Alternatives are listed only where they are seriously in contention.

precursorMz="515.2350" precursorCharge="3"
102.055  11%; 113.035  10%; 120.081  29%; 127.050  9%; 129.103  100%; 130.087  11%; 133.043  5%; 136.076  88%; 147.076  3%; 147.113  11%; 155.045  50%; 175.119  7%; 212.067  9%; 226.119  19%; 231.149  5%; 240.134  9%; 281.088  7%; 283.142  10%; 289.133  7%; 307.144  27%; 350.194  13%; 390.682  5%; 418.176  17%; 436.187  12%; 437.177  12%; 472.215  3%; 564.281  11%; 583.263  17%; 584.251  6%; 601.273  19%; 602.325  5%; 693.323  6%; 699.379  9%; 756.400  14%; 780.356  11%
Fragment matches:
y1 +K	147.113
y2 +C(+57.02)	307.144
y3 +E	436.187
y4 +K	564.281
y5 +E	693.323
y6 +S	780.356
y6++	390.682
y7++ +Y	472.215
b2 +GN(-17.03)	155.045
b3 +G	212.067
b6 +NKF	601.273
y1-H2O	129.103
y1-NH3	130.087
y2-H2O	289.133
y3-H2O	418.176
b5-NH3	437.177
b6-H2O	583.263
b6-NH3	584.251
a2	127.050
immonium E	102.055
immonium F	120.081
immonium C(cam)	133.043
immonium Y	136.076
Peptide call: GN(-17.03)GNKFYSEKEC(+57.02)K
Confidence: 65%
Runners-up: GNGN(-17.03)KFYSEKEC(+57.02)K (prob. 5%)
Positional isomers that this scan does not fully resolve.
Precursor neutral mass: 1542.683 Da

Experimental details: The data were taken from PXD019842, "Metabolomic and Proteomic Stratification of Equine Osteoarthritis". Species: Equus caballus. The sample: material: synovial fluid; extract: native (no depletion). Cleavage enzyme: trypsin. Instrument: Q Exactive.